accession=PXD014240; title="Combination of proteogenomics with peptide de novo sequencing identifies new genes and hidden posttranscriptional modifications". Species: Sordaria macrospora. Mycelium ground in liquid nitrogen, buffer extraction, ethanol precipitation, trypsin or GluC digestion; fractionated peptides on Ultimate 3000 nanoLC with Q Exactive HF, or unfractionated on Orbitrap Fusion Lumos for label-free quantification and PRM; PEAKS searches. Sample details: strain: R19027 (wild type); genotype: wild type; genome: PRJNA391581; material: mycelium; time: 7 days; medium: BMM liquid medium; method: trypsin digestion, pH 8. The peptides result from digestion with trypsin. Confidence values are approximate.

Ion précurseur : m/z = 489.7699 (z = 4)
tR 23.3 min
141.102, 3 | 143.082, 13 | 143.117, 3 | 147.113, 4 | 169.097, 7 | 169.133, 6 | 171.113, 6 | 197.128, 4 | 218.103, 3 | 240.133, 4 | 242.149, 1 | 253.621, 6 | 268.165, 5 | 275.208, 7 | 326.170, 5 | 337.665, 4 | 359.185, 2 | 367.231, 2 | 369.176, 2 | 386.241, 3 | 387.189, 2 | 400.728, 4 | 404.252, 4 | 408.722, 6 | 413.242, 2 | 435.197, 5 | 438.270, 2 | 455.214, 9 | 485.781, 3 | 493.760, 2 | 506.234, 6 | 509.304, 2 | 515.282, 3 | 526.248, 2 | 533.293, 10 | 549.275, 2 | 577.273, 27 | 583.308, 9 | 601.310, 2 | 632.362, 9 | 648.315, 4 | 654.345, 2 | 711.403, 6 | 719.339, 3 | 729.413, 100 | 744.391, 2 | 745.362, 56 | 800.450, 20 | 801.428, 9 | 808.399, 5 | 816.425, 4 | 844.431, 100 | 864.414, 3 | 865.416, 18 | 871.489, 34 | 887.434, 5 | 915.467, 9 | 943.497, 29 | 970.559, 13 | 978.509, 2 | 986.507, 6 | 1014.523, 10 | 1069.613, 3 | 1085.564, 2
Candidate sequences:
1. AAPAEHAAPAVVAAPVEEKK (high)
Modifications: none | Theoretical neutral mass: 1955.0476 Da | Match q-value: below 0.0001 | Neutral mass: 1955.050 Da
Assigned peaks:
141.102, 3 <int. AP-CO> | 143.082, 13 <b(2)> | 143.117, 3 <int. AV-CO> | 147.113, 4 <y(1)> | 169.097, 7 <int. AP> | 169.133, 6 <int. PV-CO> | 171.113, 6 <int. AV> | 197.128, 4 <int. PV> | 218.103, 3 <?> | 240.133, 4 <b(3)> | 242.149, 1 <int. VAA> | 253.621, 6 <?> | 268.165, 5 <int. PAV> | 275.208, 7 <y(2)> | 326.170, 5 <int. PVE> | 337.665, 4 <?> | 359.185, 2 <?> | 367.231, 2 <int. PAVV> | 369.176, 2 <int. APAE> | 386.241, 3 <y(3)-H2O> | 387.189, 2 <int. EEK> | 400.728, 4 <y(7)++> | 404.252, 4 <y(3)> | 408.722, 6 <?> | 413.242, 2 <y(12)+++> | 435.197, 5 <int. PAEH> | 438.270, 2 <int. PAVVA> | 455.214, 9 <int. PVEE> | 485.781, 3 <y(9)++> | 493.760, 2 <b(11)++> | 506.234, 6 <int. PAEHA> | 509.304, 2 <int. PAVVAA> | 515.282, 3 <y(4)-H2O> | 526.248, 2 <?> | 533.293, 10 <y(4)> | 549.275, 2 <a(6)> | 577.273, 27 <b(6)> | 583.308, 9 <int. PVEEK> | 601.310, 2 <?> | 632.362, 9 <y(5)> | 648.315, 4 <b(7)> | 654.345, 2 <?> | 711.403, 6 <y(6)-H2O> | 719.339, 3 <b(8)> | 729.413, 100 <y(6)> | 744.391, 2 <?> | 745.362, 56 <?> | 800.450, 20 <y(7)> | 801.428, 9 <?> | 808.399, 5 <?> | 816.425, 4 <?> | 844.431, 100 <?> | 864.414, 3 <?> | 865.416, 18 <?> | 871.489, 34 <y(8)> | 887.434, 5 <b(10)> | 915.467, 9 <?> | 943.497, 29 <?> | 970.559, 13 <y(9)> | 978.509, 2 <?> | 986.507, 6 <b(11)> | 1014.523, 10 <?> | 1069.613, 3 <y(10)> | 1085.564, 2 <b(12)>